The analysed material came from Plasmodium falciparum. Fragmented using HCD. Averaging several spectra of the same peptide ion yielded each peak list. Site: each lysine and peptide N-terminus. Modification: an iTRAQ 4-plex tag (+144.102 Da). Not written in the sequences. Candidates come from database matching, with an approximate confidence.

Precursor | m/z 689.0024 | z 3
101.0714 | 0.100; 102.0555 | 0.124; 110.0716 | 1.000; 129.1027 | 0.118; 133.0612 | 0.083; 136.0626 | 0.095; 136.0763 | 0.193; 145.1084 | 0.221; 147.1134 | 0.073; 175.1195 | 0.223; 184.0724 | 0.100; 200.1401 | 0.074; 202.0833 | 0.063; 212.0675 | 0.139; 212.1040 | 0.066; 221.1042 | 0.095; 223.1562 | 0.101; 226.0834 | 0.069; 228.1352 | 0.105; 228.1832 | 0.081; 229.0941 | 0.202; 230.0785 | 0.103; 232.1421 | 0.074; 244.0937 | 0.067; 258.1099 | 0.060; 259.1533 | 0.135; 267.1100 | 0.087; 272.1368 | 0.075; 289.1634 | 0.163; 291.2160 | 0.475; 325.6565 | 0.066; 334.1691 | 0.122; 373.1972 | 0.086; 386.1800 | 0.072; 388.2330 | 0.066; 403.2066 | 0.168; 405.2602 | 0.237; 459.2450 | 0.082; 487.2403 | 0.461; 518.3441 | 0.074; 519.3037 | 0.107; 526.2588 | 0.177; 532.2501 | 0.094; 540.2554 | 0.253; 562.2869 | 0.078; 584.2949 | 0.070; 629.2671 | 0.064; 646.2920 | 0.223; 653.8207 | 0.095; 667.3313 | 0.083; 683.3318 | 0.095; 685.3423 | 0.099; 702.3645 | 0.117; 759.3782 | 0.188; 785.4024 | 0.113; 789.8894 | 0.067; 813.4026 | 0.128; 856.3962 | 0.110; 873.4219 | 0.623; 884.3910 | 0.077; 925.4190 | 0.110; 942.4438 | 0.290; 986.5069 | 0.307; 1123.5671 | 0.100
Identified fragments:
m/z 175.1195: y1
m/z 289.1634: y2
m/z 403.2066: y3
m/z 532.2501: y4
m/z 646.2920: y5
m/z 759.3782: y6
m/z 873.4219: y7
m/z 986.5069: y8
m/z 1123.5671: y9
m/z 562.2869: y9²⁺
m/z 789.8894: y13²⁺
m/z 259.1533: b1
m/z 373.1972: b2
m/z 487.2403: b3
m/z 584.2949: b4
m/z 685.3423: b5
m/z 813.4026: b6
m/z 942.4438: b7
m/z 540.2554: b8²⁺
m/z 653.8207: b10²⁺
m/z 272.1368: y2-NH3
m/z 386.1800: y3-NH3
m/z 629.2671: y5-NH3
m/z 856.3962: y7-NH3
m/z 667.3313: b5-H2O
m/z 925.4190: b7-NH3
m/z 459.2450: a3
m/z 785.4024: a6
m/z 683.3318: p-NH3³⁺
m/z 200.1401: IN-CO internal
m/z 212.1040: NP internal
m/z 226.0834: NE-H2O internal
m/z 228.1352: IN internal
m/z 229.0941: NN internal
m/z 244.0937: NE internal
m/z 258.1099: QE internal
m/z 267.1100: EH internal
m/z 101.0714: immonium Q
m/z 102.0555: immonium E
m/z 110.0716: immonium H
m/z 145.1084: whole tag
Hits:
* NNNPTQEHININENNR, probability 99%
Modified residues: only the fixed ones
Share of listed intensity explained: 71%
Bond coverage: 15 of 15